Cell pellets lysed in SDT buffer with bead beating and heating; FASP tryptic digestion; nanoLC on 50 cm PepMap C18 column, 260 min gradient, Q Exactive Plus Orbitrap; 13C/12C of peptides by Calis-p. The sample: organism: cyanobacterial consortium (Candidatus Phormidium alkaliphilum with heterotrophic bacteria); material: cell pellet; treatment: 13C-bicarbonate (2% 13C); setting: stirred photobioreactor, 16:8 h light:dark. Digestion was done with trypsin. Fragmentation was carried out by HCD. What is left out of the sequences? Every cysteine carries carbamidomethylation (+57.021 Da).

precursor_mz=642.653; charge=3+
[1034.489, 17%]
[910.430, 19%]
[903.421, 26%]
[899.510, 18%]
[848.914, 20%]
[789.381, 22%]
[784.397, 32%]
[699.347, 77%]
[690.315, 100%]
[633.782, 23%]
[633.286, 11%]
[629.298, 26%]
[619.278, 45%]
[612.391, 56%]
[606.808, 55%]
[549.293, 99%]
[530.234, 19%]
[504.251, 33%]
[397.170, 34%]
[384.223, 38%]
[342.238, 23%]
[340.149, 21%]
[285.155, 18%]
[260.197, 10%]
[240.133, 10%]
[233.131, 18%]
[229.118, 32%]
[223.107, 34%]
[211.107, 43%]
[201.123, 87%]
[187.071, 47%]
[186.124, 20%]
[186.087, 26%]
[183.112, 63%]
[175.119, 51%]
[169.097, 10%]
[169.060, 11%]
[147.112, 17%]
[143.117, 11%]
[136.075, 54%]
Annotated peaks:
175.12	y1
504.25	y5
619.28	y6
690.32	y7
789.38	y8
903.42	y9
910.43	b7
629.30	b5-NH3
233.13	a2
285.16	internal NVA
136.08	imm. Y
Peptide call: M(+15.99)IQKETYLNVADNSGAR
Confidence: strong
Modifications: oxidation on M1; Elemental formula: C80H132N24O29S; Monoisotopic mass: 1924.9313 Da; Explained intensity: 30%; Residues whose order the peaks leave open: M1-Y7, N13-A16